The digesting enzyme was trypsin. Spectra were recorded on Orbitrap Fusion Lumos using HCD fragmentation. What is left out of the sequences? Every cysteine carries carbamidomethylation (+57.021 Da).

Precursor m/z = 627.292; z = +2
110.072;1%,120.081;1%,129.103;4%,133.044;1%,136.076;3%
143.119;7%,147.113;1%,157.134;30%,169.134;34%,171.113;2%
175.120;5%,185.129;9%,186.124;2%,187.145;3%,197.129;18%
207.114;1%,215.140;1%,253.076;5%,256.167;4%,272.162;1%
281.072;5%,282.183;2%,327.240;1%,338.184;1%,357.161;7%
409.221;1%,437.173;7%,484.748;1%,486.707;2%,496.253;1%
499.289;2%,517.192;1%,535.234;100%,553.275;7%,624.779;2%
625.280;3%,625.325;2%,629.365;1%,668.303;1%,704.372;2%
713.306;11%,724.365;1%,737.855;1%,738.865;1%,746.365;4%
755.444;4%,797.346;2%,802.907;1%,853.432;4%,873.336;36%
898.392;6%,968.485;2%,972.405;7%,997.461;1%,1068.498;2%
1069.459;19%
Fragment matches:
* 175.120 = y1
* 338.184 = y2
* 409.221 = y3
* 496.253 = y4
* 553.275 = y5
* 713.306 = y6
* 357.161 = y6++
* 873.336 = y7
* 437.173 = y7++
* 972.405 = y8
* 486.707 = y8++
* 1069.459 = y9
* 535.234 = y9++
* 185.129 = b2
* 282.183 = b3
* 898.392 = b9-H2O
* 157.134 = a2
* 169.134 = internal PV-CO
* 197.129 = internal PV
* 517.192 = internal PVCC
* 133.044 = imm. C(cam)
* 136.076 = imm. Y
Assignment: AIPVCCGSAYR
P(correct): 0.99
Next best: -
Modifications: only the fixed ones | Monoisotopic mass: 1252.5693 Da | Matched intensity: 81% | Termini: one end was not made by the enzyme | Order not fixed by the main ion series: A1-I2